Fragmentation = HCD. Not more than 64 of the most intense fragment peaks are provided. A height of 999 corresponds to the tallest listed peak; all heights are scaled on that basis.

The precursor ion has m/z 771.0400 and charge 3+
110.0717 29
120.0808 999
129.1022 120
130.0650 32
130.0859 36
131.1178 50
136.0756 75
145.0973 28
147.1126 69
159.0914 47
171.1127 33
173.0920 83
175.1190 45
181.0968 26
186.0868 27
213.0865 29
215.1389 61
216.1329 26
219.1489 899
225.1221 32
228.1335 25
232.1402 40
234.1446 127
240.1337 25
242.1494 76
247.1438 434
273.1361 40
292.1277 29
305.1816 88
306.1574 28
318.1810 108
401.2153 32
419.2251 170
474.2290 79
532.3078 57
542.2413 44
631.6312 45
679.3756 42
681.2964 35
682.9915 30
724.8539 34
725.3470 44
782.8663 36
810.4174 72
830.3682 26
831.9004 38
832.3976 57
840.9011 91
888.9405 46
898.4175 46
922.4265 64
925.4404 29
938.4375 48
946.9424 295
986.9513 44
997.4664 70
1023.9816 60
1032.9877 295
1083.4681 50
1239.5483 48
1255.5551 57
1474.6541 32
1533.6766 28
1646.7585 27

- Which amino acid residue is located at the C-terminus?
  K (lysine).

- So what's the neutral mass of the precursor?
  2310.098 Da, calculated as (m/z − 1.00728) × 3.

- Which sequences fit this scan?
  FVATPDEQNRDLDMFINASK (0.99)

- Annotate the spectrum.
  120.08  F immonium
129.10  y1-H2O+
130.09  y1-NH3+
145.10  int AT-CO
147.11  y1+
171.11  int VA
173.09  int AT
186.09  int NA
213.09  int PD
216.13  y2-H2O+
219.15  a2+
228.13  int IN
234.14  y2+
247.14  b2+
305.18  y3+
318.18  b3+
401.22  b4-H2O+
419.23  b4+
532.31  y5+
679.38  y6+
810.42  y7+
831.90  y14-H2O++
832.40  y14-NH3++
840.90  y14++
898.42  y15++
925.44  y8+
938.44  b16-NH3++
946.94  b16++
997.47  y17++
1023.98  y18-H2O++
1032.99  y18++